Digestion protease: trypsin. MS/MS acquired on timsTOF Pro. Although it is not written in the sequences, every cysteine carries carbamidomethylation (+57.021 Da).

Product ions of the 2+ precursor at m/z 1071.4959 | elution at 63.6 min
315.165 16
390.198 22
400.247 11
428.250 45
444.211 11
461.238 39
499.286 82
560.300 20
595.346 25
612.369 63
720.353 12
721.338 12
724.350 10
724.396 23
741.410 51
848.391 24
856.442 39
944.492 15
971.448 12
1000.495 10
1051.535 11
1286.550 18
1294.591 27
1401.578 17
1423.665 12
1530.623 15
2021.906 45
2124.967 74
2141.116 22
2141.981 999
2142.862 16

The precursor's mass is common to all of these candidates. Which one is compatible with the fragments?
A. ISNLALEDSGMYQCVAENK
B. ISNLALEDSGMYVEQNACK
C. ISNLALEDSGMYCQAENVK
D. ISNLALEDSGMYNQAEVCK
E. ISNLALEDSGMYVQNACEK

The answer is A, ISNLALEDSGMYQCVAENK. Matched b and y ions by option: 16 for A, 13 for B, 14 for C, 13 for D and 13 for E.

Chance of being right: 99%
Peaks accounted for: 315.165 b3, 390.198 y3, 428.250 b4, 444.211 y4-17, 461.238 y4, 499.286 b5, 560.300 y5, 595.346 b6-17, 612.369 b6, 724.396 b7-17, 741.410 b7, 848.391 y7, 856.442 b8, 971.448 y17^2, 1000.495 b10, 1286.550 y11, 1294.591 b12, 1401.578 y12, 1530.623 y13, 2141.981 prec